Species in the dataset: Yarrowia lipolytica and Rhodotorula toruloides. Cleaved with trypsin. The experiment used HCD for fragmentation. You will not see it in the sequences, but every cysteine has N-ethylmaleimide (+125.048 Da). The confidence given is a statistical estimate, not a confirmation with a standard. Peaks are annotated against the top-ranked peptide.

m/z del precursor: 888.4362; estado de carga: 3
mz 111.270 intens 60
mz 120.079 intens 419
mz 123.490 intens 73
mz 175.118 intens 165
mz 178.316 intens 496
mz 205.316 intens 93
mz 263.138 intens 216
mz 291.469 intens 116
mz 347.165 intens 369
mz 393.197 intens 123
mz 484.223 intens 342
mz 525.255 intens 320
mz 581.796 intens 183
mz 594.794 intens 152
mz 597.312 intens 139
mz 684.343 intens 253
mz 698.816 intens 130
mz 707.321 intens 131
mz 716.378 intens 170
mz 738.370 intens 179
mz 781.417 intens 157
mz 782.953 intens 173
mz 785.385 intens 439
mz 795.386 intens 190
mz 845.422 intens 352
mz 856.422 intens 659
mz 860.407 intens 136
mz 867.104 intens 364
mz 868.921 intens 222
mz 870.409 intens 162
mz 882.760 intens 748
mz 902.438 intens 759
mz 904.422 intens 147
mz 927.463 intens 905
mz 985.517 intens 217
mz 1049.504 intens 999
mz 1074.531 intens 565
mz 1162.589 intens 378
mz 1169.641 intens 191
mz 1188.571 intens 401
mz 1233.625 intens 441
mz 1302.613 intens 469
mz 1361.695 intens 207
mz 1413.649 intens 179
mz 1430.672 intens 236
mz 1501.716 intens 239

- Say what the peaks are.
  175.118 → y1+ +R
347.165 → y3+ +GD
484.223 → y4+ +H
597.312 → y5+ +I
684.343 → y6+ +S
785.385 → y7+ +T
393.197 → y7++
856.422 → y8+ +A
927.463 → y9+ +A
1074.531 → y10+ +F
1188.571 → y11+ +N
594.794 → y11++
1302.613 → y12+ +N
1430.672 → y13+ +Q
1501.716 → y14+ +A
716.378 → b6+
845.422 → b7+ +E
902.438 → b8+ +G
1049.504 → b9+ +F
525.255 → b9++
1162.589 → b10+ +L
581.796 → b10++
1233.625 → b11+ +A
1361.695 → b12+ +Q
738.370 → b13++ +N
795.386 → b14++ +N
868.921 → b15++ +F
1413.649 → y13-NH3+
707.321 → y13-NH3++
781.417 → b7-CH4SO+
860.407 → b15-NH3++
867.104 → precursor-CH4SO+++
882.760 → precursor-NH3+++
120.079 → imm F

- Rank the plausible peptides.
  1. RM[Oxidation]ADLLEGFLAQNNFAATSIHGDR (prob. 99%)